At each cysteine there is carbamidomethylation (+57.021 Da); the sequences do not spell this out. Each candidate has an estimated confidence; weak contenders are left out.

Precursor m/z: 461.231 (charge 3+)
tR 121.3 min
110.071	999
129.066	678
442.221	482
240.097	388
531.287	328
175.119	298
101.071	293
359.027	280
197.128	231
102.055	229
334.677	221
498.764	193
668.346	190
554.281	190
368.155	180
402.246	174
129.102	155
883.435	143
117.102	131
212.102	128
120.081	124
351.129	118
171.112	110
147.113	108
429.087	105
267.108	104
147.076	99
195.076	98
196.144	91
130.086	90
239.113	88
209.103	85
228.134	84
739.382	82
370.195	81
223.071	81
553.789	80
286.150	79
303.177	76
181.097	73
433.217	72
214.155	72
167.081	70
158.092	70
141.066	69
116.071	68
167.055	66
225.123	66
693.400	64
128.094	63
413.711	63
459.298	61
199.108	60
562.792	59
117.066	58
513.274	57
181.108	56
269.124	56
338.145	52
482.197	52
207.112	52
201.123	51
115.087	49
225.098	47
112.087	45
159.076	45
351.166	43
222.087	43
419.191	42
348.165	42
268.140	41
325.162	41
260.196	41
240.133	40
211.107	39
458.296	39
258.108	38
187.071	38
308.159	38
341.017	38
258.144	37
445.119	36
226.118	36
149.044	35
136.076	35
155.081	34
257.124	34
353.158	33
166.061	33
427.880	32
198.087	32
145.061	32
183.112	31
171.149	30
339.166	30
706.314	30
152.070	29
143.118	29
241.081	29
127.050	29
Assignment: EQQLGSAHEVQR
Est. probability: 99%
Other candidates: nothing close
Elemental formula: C56H92N20O21
Cleavages seen: 10 of 11
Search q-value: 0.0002
Source protein: BMA-SPC-1 (Bma-spc-1, A0A0H5S2L4)
Species: Brugia malayi
Observed mass: 1380.671 Da
Residues whose order the peaks leave open: E1-Q2
Marked peaks: 110.071 -> imm H, 442.221 -> y8^2, 240.097 -> b2-H2O, 531.287 -> y4, 175.119 -> y1, 101.071 -> imm Q, 102.055 -> a1, 334.677 -> y5^2, 498.764 -> y9^2, 668.346 -> y5, 554.281 -> y10-NH3^2, 368.155 -> b3-H2O, 402.246 -> y3, 883.435 -> y8, 171.112 -> LG internal, 267.108 -> HE internal, 239.113 -> HE-CO internal, 209.103 -> AH internal, 228.134 -> VQ internal, 739.382 -> y6, 370.195 -> y6^2, 553.789 -> y10-H2O^2, 286.150 -> y2-NH3, 303.177 -> y2, 433.217 -> y8-H2O^2, 158.092 -> y1-NH3, 141.066 -> SA-H2O internal, 413.711 -> y7^2, 562.792 -> y10^2, 117.066 -> GS-CO internal, 513.274 -> y4-H2O, 181.108 -> AH-CO internal, 338.145 -> AHE internal, 112.087 -> imm R-NH3, 159.076 -> SA internal, 240.133 -> LGS-H2O internal, 258.108 -> b2, 258.144 -> LGS internal, 257.124 -> QQ internal, 353.158 -> GSAH internal, 145.061 -> GS internal, 143.118 -> LG-CO internal, 241.081 -> b2-NH3, 127.050 -> GS-H2O internal

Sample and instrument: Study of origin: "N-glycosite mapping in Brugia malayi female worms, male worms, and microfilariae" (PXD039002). Taxon: Brugia malayi. The sample: material: whole worms; time: adult male; treatment: PNGase F deglycosylation in 18O water; extract: total tryptic peptides (no enrichment). Enzyme: trypsin. For these measurements the instrument was Q Exactive.